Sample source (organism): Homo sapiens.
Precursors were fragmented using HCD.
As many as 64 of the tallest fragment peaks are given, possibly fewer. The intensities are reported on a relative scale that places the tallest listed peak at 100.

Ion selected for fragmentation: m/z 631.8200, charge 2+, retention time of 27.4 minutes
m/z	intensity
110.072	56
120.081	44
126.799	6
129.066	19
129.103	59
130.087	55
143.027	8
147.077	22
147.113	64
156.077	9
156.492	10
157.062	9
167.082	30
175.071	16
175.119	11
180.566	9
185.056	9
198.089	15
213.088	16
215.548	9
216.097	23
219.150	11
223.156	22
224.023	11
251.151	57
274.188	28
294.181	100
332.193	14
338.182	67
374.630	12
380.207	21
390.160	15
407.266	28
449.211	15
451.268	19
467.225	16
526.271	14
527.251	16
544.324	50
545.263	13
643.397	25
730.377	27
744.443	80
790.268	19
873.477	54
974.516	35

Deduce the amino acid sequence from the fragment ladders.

A neutral mass of 1261.625 Da follows from the precursor at m/z 631.8200 with charge 2+.

From the C-terminus, the y series, with water plus one proton (19.018) as its origin:
y1 147.113: +128.095 = K
y2 294.181: +147.068 = F
y3 407.266: +113.085 = L/I
y4 544.324: +137.058 = H
y5 643.397: +99.073 = V
y6 744.443: +101.046 = T
y7 873.477: +129.034 = E
y8 974.516: +101.039 = T
The gap from the last y ion to the whole peptide (MH+) is 288.12, which corresponds to a gap (could be C(+57.02) + K, in either order)

b series, N-terminal residue first, counted from a proton (1.007):
b2 175.071: +174.064 = a gap consistent with S + S
b4 390.160: +215.089 = a gap (could be N + T, or Q + S, in either order)

b 175.071 plus y 974.516 differs from the neutral mass plus two protons by 114.05 = N

These steps get as far as [174.064]NTETVHLFK, leaving the gaps open. I and L are not distinguished.

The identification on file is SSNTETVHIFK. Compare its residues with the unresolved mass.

- SS: calculated 174.064, observed 174.064
Total: 1261.630 Da calculated, 1261.625 Da from the precursor.

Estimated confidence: 90%
Explained peaks:
* 147.113 = y1+ +K
* 294.181 = y2+ +F
* 407.266 = y3+ +I
* 544.324 = y4+ +H
* 643.397 = y5+ +V
* 744.443 = y6+ +T
* 873.477 = y7+ +E
* 974.516 = y8+ +T
* 175.071 = b2+ +SS
* 390.160 = b4+ +NT
* 129.103 = y1-H2O+
* 130.087 = y1-NH3+
* 157.062 = b2-H2O+
* 147.077 = a2+
* 198.089 = internal NT-H2O
* 216.097 = internal NT
* 223.156 = internal HI-CO
* 251.151 = internal HI
* 338.182 = internal TVH
* 451.268 = internal TVHI
* 467.225 = internal ETVH
* 110.072 = immonium H
* 120.081 = immonium F